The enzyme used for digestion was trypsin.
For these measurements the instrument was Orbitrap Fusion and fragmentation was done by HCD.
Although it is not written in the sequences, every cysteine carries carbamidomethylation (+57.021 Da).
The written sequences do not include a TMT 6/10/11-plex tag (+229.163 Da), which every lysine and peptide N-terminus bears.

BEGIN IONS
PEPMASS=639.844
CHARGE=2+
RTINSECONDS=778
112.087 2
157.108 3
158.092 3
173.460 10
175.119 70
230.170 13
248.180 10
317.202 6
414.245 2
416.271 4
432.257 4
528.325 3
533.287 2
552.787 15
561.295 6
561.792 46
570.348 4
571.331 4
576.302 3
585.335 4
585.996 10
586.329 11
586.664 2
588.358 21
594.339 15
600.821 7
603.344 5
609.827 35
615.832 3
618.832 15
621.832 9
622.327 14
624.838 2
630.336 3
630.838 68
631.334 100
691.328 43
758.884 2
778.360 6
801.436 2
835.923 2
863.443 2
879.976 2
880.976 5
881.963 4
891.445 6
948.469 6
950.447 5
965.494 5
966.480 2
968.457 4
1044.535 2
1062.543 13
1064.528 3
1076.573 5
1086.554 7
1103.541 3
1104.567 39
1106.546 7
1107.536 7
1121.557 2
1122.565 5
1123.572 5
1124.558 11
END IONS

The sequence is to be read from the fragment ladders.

The precursor m/z of 639.844 at charge 2+ translates to a neutral mass of 1277.673 Da.

b ladder as read from the N-terminus, with a proton (1.007) as the base:
b1 317.202: +316.195 = S with the terminal +229.16
b2 416.271: +99.069 = V
b3 576.302: +160.031 = C(+57.02)
b4 691.328: +115.026 = D
b5 778.360: +87.032 = S
b6 891.445: +113.085 = L/I
b7 948.469: +57.024 = G
b8 1104.567: +156.098 = R
How far from the last b ion to MH+ minus water? 156.10 = R

SVCDSLGRR, calculated mass 1277.671 Da, is the peptide that was matched. The steps do not tell L from I, so the letters chosen there are not shown by the ladders.

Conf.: firm
Peak identities:
y1	175.119
y5	588.358
b1	317.202
b2	416.271
b3	576.302
b4	691.328
b5	778.360
b6	891.445
b7	948.469
b8	1104.567
b8^2	552.787
y1-H2O	157.108
y1-NH3	158.092
y5-H2O	570.348
y5-NH3	571.331
b8-H2O	1086.554
a8	1076.573
prec-H2O^2	630.838
prec-NH3^2	631.334
int. SLGR	414.245
R-NH3 immonium	112.087
cleaved tag	230.170